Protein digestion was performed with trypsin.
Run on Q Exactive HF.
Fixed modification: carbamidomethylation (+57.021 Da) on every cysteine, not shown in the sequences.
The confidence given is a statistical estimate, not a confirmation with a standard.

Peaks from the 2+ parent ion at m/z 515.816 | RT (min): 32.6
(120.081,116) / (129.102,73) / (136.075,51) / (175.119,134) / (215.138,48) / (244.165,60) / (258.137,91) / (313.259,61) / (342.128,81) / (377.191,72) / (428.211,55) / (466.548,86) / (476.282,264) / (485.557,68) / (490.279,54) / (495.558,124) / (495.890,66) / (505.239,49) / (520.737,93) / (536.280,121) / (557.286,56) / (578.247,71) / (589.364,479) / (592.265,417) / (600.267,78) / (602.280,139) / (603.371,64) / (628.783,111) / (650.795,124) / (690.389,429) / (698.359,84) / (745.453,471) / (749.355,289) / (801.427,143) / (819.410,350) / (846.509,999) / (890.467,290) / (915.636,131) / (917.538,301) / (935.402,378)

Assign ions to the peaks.
175.119 = y1; 476.282 = y4; 589.364 = y5; 745.453 = y7; 846.509 = y8; 917.538 = y9

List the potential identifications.
IATGVLSTLR - 0.99

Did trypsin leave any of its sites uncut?
No missed cleavages.

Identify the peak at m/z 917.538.
m/z 917.538 represents y9, namely the last 9 residues (ATGVLSTLR), charge 1+.

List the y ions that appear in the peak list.
y1, y4, y5, y7, y8 and y9.

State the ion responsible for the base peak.
The ion observed at m/z 846.509 is y8. It represents the last 8 residues (TGVLSTLR), charge 1+.